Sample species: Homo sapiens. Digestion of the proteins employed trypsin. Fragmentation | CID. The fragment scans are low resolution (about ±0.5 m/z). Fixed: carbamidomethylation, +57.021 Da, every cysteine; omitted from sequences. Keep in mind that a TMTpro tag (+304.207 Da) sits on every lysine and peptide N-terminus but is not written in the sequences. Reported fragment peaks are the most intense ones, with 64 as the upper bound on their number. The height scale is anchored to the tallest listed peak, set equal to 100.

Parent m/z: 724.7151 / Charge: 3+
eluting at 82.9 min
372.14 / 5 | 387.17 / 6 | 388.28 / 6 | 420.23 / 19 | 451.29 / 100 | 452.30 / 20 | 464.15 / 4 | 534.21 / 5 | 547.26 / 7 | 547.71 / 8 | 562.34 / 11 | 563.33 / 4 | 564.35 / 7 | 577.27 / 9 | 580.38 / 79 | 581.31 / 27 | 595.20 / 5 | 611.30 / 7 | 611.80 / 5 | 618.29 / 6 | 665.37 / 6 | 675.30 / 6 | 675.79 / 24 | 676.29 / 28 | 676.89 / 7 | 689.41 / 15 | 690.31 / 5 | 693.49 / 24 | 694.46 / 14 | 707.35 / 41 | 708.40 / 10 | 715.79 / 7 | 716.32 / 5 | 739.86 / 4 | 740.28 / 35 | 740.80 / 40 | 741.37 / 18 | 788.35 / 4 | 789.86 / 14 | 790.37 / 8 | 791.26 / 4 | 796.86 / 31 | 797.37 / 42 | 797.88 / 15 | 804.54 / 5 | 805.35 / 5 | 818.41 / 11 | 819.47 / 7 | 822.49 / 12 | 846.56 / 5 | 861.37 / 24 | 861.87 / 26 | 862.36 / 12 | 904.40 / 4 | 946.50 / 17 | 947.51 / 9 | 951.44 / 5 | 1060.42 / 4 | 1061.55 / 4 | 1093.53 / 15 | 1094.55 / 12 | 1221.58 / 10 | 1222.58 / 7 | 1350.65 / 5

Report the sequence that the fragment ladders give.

The precursor at m/z 724.7151 with charge 3+ has a neutral mass of 2171.123 Da.

y series (read from the C-terminus; start 19.018, water plus a proton):
y1 451.29: +432.27 = K(+304.21)
y2 580.38: +129.09 = E
y3 693.49: +113.11 = L/I
y4 822.49: +129.00 = E
y5 951.44: +128.95 = E
The last y ion falls 1220.69 short of MH+, which corresponds to an unread stretch

Stepping through the b ions from the N-terminus, beginning from a proton (1.007):
b1 420.23: +419.22 = D with the terminal +304.21
b3 618.29: +198.06 = possibly P + T, or V + V
b4 689.41: +71.12 = A
b5 818.41: +129.00 = E
b6 946.50: +128.09 = Q
b7 1093.53: +147.03 = F
b8 1221.58: +128.05 = Q
b9 1350.65: +129.07 = E

These steps get as far as D<gap 198.06>AEQFQEELEK, leaving the gaps open. Leu and Ile weigh the same, so both are written L.

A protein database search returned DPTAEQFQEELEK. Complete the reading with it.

PT accounts for the 198.06 gap (calc. 198.100).
Calculated mass 2171.124 Da; observed 2171.123 Da.

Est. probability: 0.99
What each peak is:
b1: 420.23
y1: 451.29
y1 isotope: 452.30
b7^2: 547.71
y2-H2O: 562.34
y2: 580.38
y2 isotope: 581.31
b8^2: 611.30
b3: 618.29
b9^2: 676.29
b4: 689.41
b4 isotope: 690.31
y3: 693.49
y3 isotope: 694.46
b10^2: 740.80
b11^2: 797.37
y4-H2O: 804.54
b5: 818.41
y4: 822.49
b12^2: 861.87
b6: 946.50
b6 isotope: 947.51
y5: 951.44
y6-H2O: 1061.55
b7: 1093.53
b7 isotope: 1094.55
b8: 1221.58
b8 isotope: 1222.58
b9: 1350.65